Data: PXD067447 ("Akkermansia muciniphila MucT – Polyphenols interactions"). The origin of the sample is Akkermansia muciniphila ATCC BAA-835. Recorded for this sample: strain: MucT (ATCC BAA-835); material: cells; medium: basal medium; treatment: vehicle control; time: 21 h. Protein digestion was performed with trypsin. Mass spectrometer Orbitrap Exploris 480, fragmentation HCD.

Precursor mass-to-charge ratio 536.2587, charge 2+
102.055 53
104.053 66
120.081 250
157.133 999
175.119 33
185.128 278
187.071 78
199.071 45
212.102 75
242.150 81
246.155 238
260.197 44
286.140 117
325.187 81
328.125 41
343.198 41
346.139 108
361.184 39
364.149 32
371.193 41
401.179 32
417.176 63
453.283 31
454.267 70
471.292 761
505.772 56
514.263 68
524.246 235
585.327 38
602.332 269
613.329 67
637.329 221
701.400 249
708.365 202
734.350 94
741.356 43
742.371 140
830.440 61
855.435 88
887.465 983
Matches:
1. ESFAIYDAR [confident, 99%]
Modified residues: none | Formula: C48H70N12O16 | Precursor mass error: -0.4 ppm | Matched intensity: 25% | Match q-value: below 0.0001 | Protein's organism: Akkermansia muciniphila | Order taken from the database: E1-S2
Peak assignments: 102.055 [a1+], 120.081 [imm(F)], 175.119 [y1+], 199.071 [b2-H2O+], 246.155 [y2+], 346.139 [b3-H2O+], 361.184 [y3+], 364.149 [b3+], 417.176 [b4-H2O+], 524.246 [y4+], 637.329 [y5+], 708.365 [y6+], 855.435 [y7+]
Another precursor seems to contribute: AIGEVMPNLK/2 at m/z 536.30, with 185.128 [b2+], 242.150 [b3+], 260.197 [y2+], 371.193 [b4+], 471.292 [y4+], 602.332 [y5+], 701.400 [y6+], 830.440 [y7+], 887.465 [y8+]